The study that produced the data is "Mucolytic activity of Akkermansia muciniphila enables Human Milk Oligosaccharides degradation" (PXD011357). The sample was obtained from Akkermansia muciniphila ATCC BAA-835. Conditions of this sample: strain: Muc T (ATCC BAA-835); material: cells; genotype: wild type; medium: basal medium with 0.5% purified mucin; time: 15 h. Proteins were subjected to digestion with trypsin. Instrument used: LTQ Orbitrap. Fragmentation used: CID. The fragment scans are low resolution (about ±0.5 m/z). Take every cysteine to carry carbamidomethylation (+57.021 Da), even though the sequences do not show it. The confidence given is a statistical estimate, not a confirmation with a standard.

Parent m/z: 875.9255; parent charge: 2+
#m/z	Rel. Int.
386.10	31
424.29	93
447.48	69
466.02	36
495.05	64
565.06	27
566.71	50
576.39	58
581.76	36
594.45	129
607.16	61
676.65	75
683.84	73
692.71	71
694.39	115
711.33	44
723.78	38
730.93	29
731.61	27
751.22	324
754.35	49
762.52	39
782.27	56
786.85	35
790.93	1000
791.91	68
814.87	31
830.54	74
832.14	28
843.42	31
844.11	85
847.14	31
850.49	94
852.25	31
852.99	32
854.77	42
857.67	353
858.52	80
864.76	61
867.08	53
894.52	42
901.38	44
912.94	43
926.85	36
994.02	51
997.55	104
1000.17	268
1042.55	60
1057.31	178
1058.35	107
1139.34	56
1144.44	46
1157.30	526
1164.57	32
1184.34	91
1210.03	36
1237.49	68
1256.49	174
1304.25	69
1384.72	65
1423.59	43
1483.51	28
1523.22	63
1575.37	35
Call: GLPVQVCFVGSCTNGR (confident, 99%)
Cleavages seen: 9 of 15 | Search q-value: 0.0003 | Protein: 3-isopropylmalate dehydratase large subunit (leuC, B2UPW8) | Taxon: Akkermansia muciniphila
Peaks accounted for: 790.93 is y14²⁺, 1157.30 is y10, 751.22 is y7, 1057.31 is b10, 1256.49 is y11, 594.45 is b6, 694.39 is y6, 1058.35 is b10 13C, 997.55 is y9, 850.49 is y8, 1384.72 is y12, 607.16 is y5, 576.39 is b6-H2O, 1139.34 is y10-H2O, 867.08 is parent-H2O²⁺, 754.35 is b7, 1144.44 is b11, 901.38 is b8